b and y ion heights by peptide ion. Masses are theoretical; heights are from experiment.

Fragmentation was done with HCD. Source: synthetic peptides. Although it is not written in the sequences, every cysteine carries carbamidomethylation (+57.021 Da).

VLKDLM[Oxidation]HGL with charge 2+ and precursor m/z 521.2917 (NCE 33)
mz[132.102] = 41 (y1)
mz[189.123] = 9 (y2)
mz[213.160] = 22 (b2)
mz[326.182] = 49 (y3)
mz[415.215] = 70 (y7(2+))
mz[471.758] = 47 (y8(2+))
mz[473.218] = 19 (y4)
mz[586.302] = 19 (y5)
mz[701.329] = 72 (y6)
mz[829.424] = 100 (y7)
mz[942.508] = 26 (y8)

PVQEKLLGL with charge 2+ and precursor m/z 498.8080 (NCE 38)
mz[132.102] = 53 (y1)
mz[189.123] = 64 (y2)
mz[197.128] = 100 (b2)
mz[291.666] = 2 (b5(2+))
mz[302.207] = 13 (y3)
mz[325.187] = 58 (b3)
mz[348.208] = 15 (b6(2+))
mz[400.747] = 1 (y7(2+))
mz[404.750] = 5 (b7(2+))
mz[415.292] = 5 (y4)
mz[454.230] = 31 (b4)
mz[543.386] = 38 (y5)
mz[582.325] = 35 (b5)
mz[672.429] = 19 (y6)
mz[695.409] = 31 (b6)
mz[800.488] = 17 (y7)
mz[808.493] = 4 (b7)
mz[865.514] = 3 (b8)
mz[899.556] = 10 (y8)

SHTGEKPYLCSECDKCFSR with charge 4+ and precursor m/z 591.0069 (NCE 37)
mz[175.119] = 27 (y1)
mz[225.098] = 100 (b2)
mz[262.151] = 15 (y2)
mz[285.129] = 5 (y4(2+))
mz[326.146] = 13 (b3)
mz[349.176] = 6 (y5(2+))
mz[409.219] = 26 (y3)
mz[486.705] = 10 (y7(2+))
mz[507.256] = 3 (b9(2+))
mz[512.210] = 10 (b5)
mz[542.223] = 4 (y12(3+))
mz[551.226] = 5 (y8(2+))
mz[569.250] = 61 (y4)
mz[574.574] = 4 (y13(3+))
mz[594.742] = 16 (y9(2+))
mz[617.273] = 5 (y14(3+))
mz[640.305] = 5 (b6)
mz[674.758] = 32 (y10(2+))
mz[697.345] = 41 (y5)
mz[712.976] = 4 (y17(3+))
mz[731.300] = 22 (y11(2+))
mz[812.372] = 19 (y6)
mz[812.831] = 14 (y12(2+))
mz[861.358] = 32 (y13(2+))
mz[972.403] = 25 (y7)
mz[1101.445] = 15 (y8)
mz[1188.477] = 21 (y9)
mz[1348.508] = 26 (y10)
mz[1461.592] = 6 (y11)

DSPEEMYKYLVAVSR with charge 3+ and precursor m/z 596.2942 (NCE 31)
mz[175.119] = 19 (y1)
mz[203.066] = 21 (b2)
mz[262.151] = 10 (y2)
mz[361.219] = 24 (y3)
mz[432.257] = 73 (y4)
mz[468.287] = 7 (y8(2+))
mz[531.325] = 80 (y5)
mz[549.819] = 5 (y9(2+))
mz[615.339] = 13 (y10(2+))
mz[644.409] = 29 (y6)
mz[679.860] = 30 (y11(2+))
mz[744.382] = 33 (y12(2+))
mz[792.908] = 100 (y13(2+))
mz[807.472] = 28 (y7)
mz[836.424] = 4 (y14(2+))
mz[852.308] = 4 (b7)
mz[935.567] = 14 (y8)
mz[1143.466] = 11 (b9)

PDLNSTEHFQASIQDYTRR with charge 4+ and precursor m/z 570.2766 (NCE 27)
mz[175.119] = 5 (y1)
mz[213.087] = 46 (b2)
mz[298.169] = 26 (y4(2+))
mz[326.171] = 11 (b3)
mz[355.683] = 2 (y5(2+))
mz[419.712] = 1 (y6(2+))
mz[432.268] = 1 (y3)
mz[440.214] = 6 (b4)
mz[447.701] = 15 (b8(2+))
mz[462.237] = 1 (y11(3+))
mz[476.254] = 1 (y7(2+))
mz[507.923] = 19 (y12(3+))
mz[519.770] = 7 (y8(2+))
mz[521.235] = 5 (b9(2+))
mz[527.246] = 3 (b5)
mz[550.938] = 3 (y13(3+))
mz[555.289] = 21 (y9(2+))
mz[584.620] = 10 (y14(3+))
mz[595.331] = 2 (y4)
mz[613.631] = 32 (y15(3+))
mz[619.318] = 37 (y10(2+))
mz[651.645] = 59 (y16(3+))
mz[664.299] = 3 (b12(2+))
mz[689.340] = 84 (y17(3+))
mz[692.852] = 49 (y11(2+))
mz[701.996] = 1 (b18(3+))
mz[710.358] = 1 (y5)
mz[727.682] = 100 (y18(3+))
mz[757.336] = 5 (b7)
mz[761.381] = 21 (y12(2+))
mz[825.903] = 11 (y13(2+))
mz[842.384] = 3 (b15(2+))
mz[876.427] = 9 (y14(2+))
mz[894.395] = 4 (b8)
mz[919.943] = 13 (y15(2+))
mz[976.964] = 12 (y16(2+))

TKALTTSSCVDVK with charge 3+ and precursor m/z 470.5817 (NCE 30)
mz[147.113] = 40 (y1)
mz[230.150] = 17 (b2)
mz[246.181] = 91 (y2)
mz[301.187] = 9 (b3)
mz[310.657] = 6 (y5(2+))
mz[354.173] = 12 (y6(2+))
mz[361.208] = 33 (y3)
mz[397.689] = 2 (y7(2+))
mz[414.271] = 20 (b4)
mz[460.277] = 43 (y4)
mz[515.319] = 19 (b5)
mz[616.366] = 14 (b6)
mz[620.307] = 70 (y5)
mz[703.398] = 3 (b7)
mz[707.339] = 100 (y6)
mz[794.371] = 72 (y7)
mz[895.419] = 13 (y8)

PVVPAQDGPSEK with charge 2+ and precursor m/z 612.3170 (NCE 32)
mz[147.113] = 3 (y1)
mz[197.128] = 100 (b2)
mz[276.155] = 1 (y2)
mz[296.197] = 30 (b3)
mz[393.250] = 1 (b4)
mz[460.240] = 4 (y4)
mz[464.722] = 20 (y9(2+))
mz[514.256] = 10 (y10(2+))
mz[517.262] = 17 (y5)
mz[632.289] = 6 (y6)
mz[760.347] = 3 (y7)
mz[831.384] = 6 (y8)
mz[928.437] = 98 (y9)
mz[1027.505] = 18 (y10)
mz[1126.574] = 3 (y11)

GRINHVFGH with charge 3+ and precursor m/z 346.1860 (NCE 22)
mz[156.077] = 74 (y1)
mz[213.098] = 33 (y2)
mz[214.130] = 3 (b2)
mz[230.121] = 9 (y4(2+))
mz[289.662] = 98 (b5(2+))
mz[298.651] = 19 (y5(2+))
mz[327.214] = 2 (b3)
mz[339.196] = 34 (b6(2+))
mz[355.672] = 3 (y6(2+))
mz[360.167] = 100 (y3)
mz[412.214] = 4 (y7(2+))
mz[412.730] = 6 (b7(2+))
mz[441.257] = 53 (b4)
mz[459.235] = 54 (y4)
mz[578.316] = 87 (b5)
mz[596.294] = 2 (y5)
mz[677.384] = 3 (b6)

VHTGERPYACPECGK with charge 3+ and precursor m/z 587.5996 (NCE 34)
mz[147.113] = 24 (y1)
mz[204.134] = 28 (y2)
mz[237.135] = 88 (b2)
mz[338.182] = 6 (b3)
mz[364.165] = 43 (y3)
mz[493.208] = 4 (y4)
mz[506.254] = 3 (b9(2+))
mz[524.246] = 1 (b5)
mz[541.226] = 2 (y9(2+))
mz[586.269] = 5 (b10(2+))
mz[590.260] = 30 (y5)
mz[619.276] = 5 (y10(2+))
mz[680.347] = 2 (b6)
mz[683.798] = 2 (y11(2+))
mz[699.317] = 2 (b12(2+))
mz[712.308] = 32 (y12(2+))
mz[750.291] = 8 (y6)
mz[762.832] = 100 (y13(2+))
mz[821.328] = 5 (y7)
mz[831.362] = 4 (y14(2+))
mz[984.391] = 2 (y8)
mz[1081.444] = 9 (y9)

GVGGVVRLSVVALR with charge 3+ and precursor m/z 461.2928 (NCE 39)
mz[157.097] = 14 (b2)
mz[175.119] = 23 (y1)
mz[214.119] = 10 (b3)
mz[229.658] = 1 (y4(2+))
mz[271.140] = 1 (b4)
mz[288.203] = 2 (y2)
mz[313.193] = 2 (b7(2+))
mz[359.240] = 5 (y3)
mz[370.208] = 1 (b5)
mz[457.301] = 2 (y8(2+))
mz[458.309] = 6 (y4)
mz[506.835] = 8 (y9(2+))
mz[556.369] = 4 (y10(2+))
mz[557.377] = 4 (y5)
mz[584.880] = 9 (y11(2+))
mz[604.380] = 2 (b13(2+))
mz[613.391] = 100 (y12(2+))
mz[625.378] = 1 (b7)
mz[644.409] = 9 (y6)
mz[738.462] = 1 (b8)
mz[757.493] = 9 (y7)
mz[825.494] = 1 (b9)

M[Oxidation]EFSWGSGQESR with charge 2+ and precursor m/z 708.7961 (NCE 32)
mz[175.119] = 5 (y1)
mz[262.151] = 15 (y2)
mz[277.085] = 45 (b2)
mz[332.156] = 3 (y6(2+))
mz[391.194] = 5 (y3)
mz[424.154] = 41 (b3)
mz[453.707] = 2 (y8(2+))
mz[511.186] = 7 (b4)
mz[519.252] = 2 (y4)
mz[576.274] = 16 (y5)
mz[635.278] = 1 (y11(2+))
mz[663.306] = 21 (y6)
mz[720.327] = 100 (y7)
mz[906.406] = 55 (y8)
mz[993.438] = 82 (y9)
mz[1140.507] = 48 (y10)
mz[1269.549] = 7 (y11)

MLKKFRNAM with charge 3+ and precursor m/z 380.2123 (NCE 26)
mz[150.058] = 14 (y1)
mz[221.095] = 2 (y2)
mz[245.132] = 3 (b2)
mz[324.699] = 1 (b5(2+))
mz[373.227] = 4 (b3)
mz[383.705] = 7 (y6(2+))
mz[402.749] = 1 (b6(2+))
mz[447.753] = 46 (y7(2+))
mz[459.771] = 4 (b7(2+))
mz[491.239] = 2 (y4)
mz[495.289] = 19 (b8(2+))
mz[504.295] = 100 (y8(2+))
mz[638.308] = 13 (y5)
mz[766.403] = 25 (y6)

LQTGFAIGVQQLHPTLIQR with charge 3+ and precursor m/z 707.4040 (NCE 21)
mz[175.119] = 1 (y1)
mz[242.150] = 59 (b2)
mz[343.198] = 13 (b3)
mz[400.219] = 3 (b4)
mz[416.262] = 1 (y3)
mz[432.756] = 1 (y7(2+))
mz[489.298] = 1 (y8(2+))
mz[547.287] = 6 (b5)
mz[553.327] = 1 (y9(2+))
mz[617.357] = 5 (y10(2+))
mz[618.325] = 6 (b6)
mz[666.891] = 5 (y11(2+))
mz[695.402] = 54 (y12(2+))
mz[697.383] = 1 (b13(2+))
mz[727.446] = 6 (y6)
mz[731.409] = 7 (b7)
mz[751.944] = 25 (y13(2+))
mz[787.462] = 29 (y14(2+))
mz[860.996] = 9 (y15(2+))
mz[864.505] = 2 (y7)
mz[887.499] = 1 (b9)
mz[889.507] = 25 (y16(2+))
mz[940.031] = 100 (y17(2+))
mz[977.589] = 1 (y8)
mz[1015.557] = 1 (b10)
mz[1105.648] = 1 (y9)